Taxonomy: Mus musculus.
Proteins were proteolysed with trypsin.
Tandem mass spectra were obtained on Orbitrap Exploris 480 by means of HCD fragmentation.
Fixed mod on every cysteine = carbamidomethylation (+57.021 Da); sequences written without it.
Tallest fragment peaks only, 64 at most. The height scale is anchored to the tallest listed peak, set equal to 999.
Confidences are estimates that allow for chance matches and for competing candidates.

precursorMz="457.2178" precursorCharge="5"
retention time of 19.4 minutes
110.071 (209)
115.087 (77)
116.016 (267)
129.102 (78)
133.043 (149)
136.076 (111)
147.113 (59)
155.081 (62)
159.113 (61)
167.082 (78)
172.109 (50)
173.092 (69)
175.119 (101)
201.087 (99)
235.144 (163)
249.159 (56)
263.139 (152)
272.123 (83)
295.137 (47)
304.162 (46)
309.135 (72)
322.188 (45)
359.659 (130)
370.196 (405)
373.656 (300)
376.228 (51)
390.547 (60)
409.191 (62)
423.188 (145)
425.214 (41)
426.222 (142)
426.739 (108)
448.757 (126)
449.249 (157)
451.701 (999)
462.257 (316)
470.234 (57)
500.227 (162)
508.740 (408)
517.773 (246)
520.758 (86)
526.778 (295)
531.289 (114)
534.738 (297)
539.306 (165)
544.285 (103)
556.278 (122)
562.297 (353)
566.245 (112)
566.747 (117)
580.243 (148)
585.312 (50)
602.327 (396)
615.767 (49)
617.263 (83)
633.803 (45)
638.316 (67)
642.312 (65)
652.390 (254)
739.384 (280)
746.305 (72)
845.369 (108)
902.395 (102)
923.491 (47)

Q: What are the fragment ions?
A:
b(7)²⁺ 451.70
y(6)²⁺ 370.20
y(5) 602.33
y(10)²⁺ 562.30
y(8)²⁺ 462.26
b(5)²⁺ 373.66
y(9)²⁺ 526.78
y(6) 739.38
y(9)-H2O²⁺ 517.77
immonium H 110.07
b(8)²⁺ 500.23
immonium C(cam) 133.04
b(9)²⁺ 580.24
b(6)²⁺ 423.19
y(4) 531.29
immonium Y 136.08
b(6) 845.37
y(7)²⁺ 426.74
b(7) 902.40
y(1) 175.12
int. AE 201.09
b(4) 617.26
int. AEA 272.12
b(4)²⁺ 309.14
b(5) 746.31
int. AE-CO 173.09
y(11)²⁺ 642.31
int. GP 155.08
b(10)²⁺ 615.77
y(2) 304.16
y(11)-NH3²⁺ 633.80
int. ALH 322.19

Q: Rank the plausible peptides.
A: {"RYCHEVGPCAEALHAQVER": "99%"}